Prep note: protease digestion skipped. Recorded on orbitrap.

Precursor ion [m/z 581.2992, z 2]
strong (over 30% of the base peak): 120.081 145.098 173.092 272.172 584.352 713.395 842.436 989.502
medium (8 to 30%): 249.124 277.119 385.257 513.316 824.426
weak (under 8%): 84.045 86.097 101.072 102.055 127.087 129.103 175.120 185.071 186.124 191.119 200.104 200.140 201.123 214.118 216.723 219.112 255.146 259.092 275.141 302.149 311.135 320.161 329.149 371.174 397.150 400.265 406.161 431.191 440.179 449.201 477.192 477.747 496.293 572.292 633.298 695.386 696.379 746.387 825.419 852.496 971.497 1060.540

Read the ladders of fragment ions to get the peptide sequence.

A neutral mass of 1160.584 Da follows from the precursor at m/z 581.2992 with charge 2+.

y series read C-terminus first; origin at water plus a proton (19.018):
y1 175.120: +156.102 = R
y2 272.172: +97.052 = P
y3 385.257: +113.085 = L/I
y4 513.316: +128.059 = Q
y5 584.352: +71.036 = A
y6 713.395: +129.043 = E
y7 842.436: +129.041 = E
y8 989.502: +147.066 = F
y9 1060.540: +71.038 = A
Gap from the last y ion to MH+: 101.05 = T

The b ladder begins at 1.007 (a proton) and is read from the N-terminus:
b2 173.092: +172.085 = a gap that fits A + T (order open)
b3 320.161: +147.069 = F
b4 449.201: +129.040 = E

This spectrum was matched to TAFEEAQLPR, which has a computed mass of 1160.583 Da. Caveat: nothing in these steps tells L from I.

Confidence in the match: almost certain
Fragment assignments:
84.045 → imm E-H2O
86.097 → imm L/I
101.072 → imm Q
102.055 → imm E
120.081 → imm F
145.098 → a2
173.092 → b2
175.120 → y1
191.119 → int(AF-CO)
200.104 → int(AQ)
219.112 → int(AF)
249.124 → int(FE-CO)
255.146 → y2-NH3
259.092 → int(EE)
272.172 → y2
277.119 → int(FE)
302.149 → b3-H2O
320.161 → b3
385.257 → y3
406.161 → int(FEE)
431.191 → b4-H2O
449.201 → b4
496.293 → y4-NH3
513.316 → y4
572.292 → parent-H2O^2+
584.352 → y5
695.386 → y6-H2O
713.395 → y6
824.426 → y7-H2O
825.419 → y7-NH3
842.436 → y7
971.497 → y8-H2O
989.502 → y8
1060.540 → y9